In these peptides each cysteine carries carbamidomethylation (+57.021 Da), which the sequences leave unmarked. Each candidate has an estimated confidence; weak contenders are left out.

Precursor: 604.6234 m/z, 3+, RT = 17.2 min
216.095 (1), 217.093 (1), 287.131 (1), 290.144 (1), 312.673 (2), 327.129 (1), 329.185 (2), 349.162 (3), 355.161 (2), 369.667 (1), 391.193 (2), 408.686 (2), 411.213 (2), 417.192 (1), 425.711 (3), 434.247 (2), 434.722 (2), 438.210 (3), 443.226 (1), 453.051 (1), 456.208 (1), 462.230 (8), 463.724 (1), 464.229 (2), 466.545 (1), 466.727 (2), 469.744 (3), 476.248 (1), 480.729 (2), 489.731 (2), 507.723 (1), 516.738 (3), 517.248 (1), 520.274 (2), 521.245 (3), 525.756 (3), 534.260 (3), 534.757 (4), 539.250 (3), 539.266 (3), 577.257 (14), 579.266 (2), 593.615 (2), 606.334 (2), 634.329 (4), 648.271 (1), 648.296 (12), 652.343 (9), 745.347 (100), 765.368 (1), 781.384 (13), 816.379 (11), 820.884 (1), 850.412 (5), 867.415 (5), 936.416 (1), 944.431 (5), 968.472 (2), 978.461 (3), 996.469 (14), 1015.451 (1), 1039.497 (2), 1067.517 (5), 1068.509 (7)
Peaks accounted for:
y2 +DR	290.144
y4 +TA	462.230
y5 +D	577.257
y6 +A	648.296
y7 +P	745.347
y8 +A	816.379
y9 +Q	944.431
b4	438.210
b5 +T	539.250
b6 +I	652.343
b7 +E	781.384
b7++	391.193
b9 +SQ	996.469
b10 +A	1067.517
b10++	534.260
y9-H2O++	463.724
y10-NH3++	507.723
b5-H2O	521.245
b6-H2O	634.329
b8-H2O	850.412
b8-H2O++	425.711
b9-H2O	978.461
b9-H2O++	489.731
b10-NH3++	525.756
int(SQ)	216.095
int(APAD)	355.161
int(PADTA)	456.208
b10++ 13C	534.757
First choice: TAHQTIESQAPADTADR
Est. probability: 0.99
Calculated mass: 1810.8446 Da | Precursor error: +2.1 ppm | Intensity explained: 76% | Bonds covered: 11 of 16 | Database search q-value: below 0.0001 | Protein match: Acetolactate synthase (CCNA_02185, A0A0H3CA17) | Protein positions: 2-18 | Organism: Caulobacter vibrioides | Neutral mass: 1810.848 Da | Order taken from the database: T1-Q4, T14-A15, D16-R17

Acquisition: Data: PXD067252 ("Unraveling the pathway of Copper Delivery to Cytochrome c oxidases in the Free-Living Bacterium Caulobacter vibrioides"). The sample originates from Caulobacter vibrioides NA1000. Enzyme: trypsin. The mass spectrometer was timsTOF Pro.